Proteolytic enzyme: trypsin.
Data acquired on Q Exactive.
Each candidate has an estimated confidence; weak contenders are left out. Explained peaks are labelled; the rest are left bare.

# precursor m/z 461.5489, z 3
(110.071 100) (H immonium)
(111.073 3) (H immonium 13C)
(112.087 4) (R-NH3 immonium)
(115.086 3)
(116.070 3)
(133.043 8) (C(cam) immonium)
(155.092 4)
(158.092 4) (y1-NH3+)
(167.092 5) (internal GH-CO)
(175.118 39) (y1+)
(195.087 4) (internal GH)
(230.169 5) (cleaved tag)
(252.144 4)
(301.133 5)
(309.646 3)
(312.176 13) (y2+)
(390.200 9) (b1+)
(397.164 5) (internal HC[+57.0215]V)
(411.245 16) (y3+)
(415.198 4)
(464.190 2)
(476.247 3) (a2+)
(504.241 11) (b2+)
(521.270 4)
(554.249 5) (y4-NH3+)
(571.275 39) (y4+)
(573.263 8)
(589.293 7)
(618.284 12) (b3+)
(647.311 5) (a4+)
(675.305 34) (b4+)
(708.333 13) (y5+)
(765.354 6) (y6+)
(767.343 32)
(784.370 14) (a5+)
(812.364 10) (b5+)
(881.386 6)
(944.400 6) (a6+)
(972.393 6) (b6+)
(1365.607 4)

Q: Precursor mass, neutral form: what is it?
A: Using (m/z − 1.00728) × 3, the mass is 1381.625 Da.

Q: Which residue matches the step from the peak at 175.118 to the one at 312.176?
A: The residue mass of histidine (H) is 137.059, which matches the gap of 137.058.

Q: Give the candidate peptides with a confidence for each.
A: [+229.1629]-C[+57.0215]NNGHC[+57.0215]VHR - confident